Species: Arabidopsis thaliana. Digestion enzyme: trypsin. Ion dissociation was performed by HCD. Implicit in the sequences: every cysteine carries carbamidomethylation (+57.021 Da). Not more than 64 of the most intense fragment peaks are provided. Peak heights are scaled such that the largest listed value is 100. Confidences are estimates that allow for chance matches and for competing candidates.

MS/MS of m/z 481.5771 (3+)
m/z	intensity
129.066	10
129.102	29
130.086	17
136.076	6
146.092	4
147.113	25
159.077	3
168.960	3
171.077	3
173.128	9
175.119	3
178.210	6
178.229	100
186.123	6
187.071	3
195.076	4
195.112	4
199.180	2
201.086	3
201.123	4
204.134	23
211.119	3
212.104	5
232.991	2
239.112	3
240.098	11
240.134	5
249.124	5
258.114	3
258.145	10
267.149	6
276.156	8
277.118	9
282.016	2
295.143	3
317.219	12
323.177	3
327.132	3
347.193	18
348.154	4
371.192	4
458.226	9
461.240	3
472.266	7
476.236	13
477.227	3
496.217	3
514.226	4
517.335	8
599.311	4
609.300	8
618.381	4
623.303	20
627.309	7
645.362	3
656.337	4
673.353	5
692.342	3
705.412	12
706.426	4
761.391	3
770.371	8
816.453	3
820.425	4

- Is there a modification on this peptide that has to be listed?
  No.

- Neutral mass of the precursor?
  Multiplying (m/z − 1.00728) by 3 gives a neutral mass of 1441.709 Da.

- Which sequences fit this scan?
  #1 KKTEGEFFEAEK (99%)

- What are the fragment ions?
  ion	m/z
b(2)++	129.10
y(1)	147.11
y(5)	623.30
y(3)	347.19
y(1)-NH3	130.09
y(4)	476.24
y(2)-H2O	258.15
y(4)-H2O	458.23
y(6)	770.37
y(2)	276.16
b(6)	673.35
int. FEA	348.15
b(7)	820.43

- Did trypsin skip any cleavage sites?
  2, on the C-terminal side of K1 and K2.